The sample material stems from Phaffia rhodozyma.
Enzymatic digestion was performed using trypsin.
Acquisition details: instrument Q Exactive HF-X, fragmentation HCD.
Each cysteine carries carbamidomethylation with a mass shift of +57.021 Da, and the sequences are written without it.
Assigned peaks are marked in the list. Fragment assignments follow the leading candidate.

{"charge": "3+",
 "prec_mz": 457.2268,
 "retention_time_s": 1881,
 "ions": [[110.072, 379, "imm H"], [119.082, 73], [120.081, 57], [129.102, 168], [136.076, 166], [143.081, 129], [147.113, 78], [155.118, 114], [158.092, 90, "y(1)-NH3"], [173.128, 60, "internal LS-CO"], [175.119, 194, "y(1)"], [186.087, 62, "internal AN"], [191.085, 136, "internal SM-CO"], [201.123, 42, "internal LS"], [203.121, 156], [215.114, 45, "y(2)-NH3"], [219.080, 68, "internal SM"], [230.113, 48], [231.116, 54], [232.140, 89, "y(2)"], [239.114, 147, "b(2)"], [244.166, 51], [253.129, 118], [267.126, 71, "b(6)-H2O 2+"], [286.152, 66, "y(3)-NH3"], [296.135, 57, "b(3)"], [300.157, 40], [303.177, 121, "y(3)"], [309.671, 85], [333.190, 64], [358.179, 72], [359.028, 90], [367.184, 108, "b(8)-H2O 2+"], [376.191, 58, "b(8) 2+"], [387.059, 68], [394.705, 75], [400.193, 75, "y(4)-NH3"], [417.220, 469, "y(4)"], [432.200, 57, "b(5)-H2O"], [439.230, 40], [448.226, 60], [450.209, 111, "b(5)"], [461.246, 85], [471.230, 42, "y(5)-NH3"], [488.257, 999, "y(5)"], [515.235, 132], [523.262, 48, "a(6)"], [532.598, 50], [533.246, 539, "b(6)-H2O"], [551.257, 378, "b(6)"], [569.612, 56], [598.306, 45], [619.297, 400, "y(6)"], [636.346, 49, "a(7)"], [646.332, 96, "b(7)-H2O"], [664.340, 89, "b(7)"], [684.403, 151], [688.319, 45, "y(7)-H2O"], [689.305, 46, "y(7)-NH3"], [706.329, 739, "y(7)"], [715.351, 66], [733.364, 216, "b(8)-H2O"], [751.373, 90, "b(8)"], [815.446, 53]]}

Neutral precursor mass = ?
M = (m/z − 1.00728) × 3 = 1368.659 Da.

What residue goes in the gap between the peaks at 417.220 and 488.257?
A gap of 71.037 fits alanine (A), residue mass 71.037.

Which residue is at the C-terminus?
That is arginine (R).

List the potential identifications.
HTGPGTLSMANAGR, very high

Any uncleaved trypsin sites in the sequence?
None present.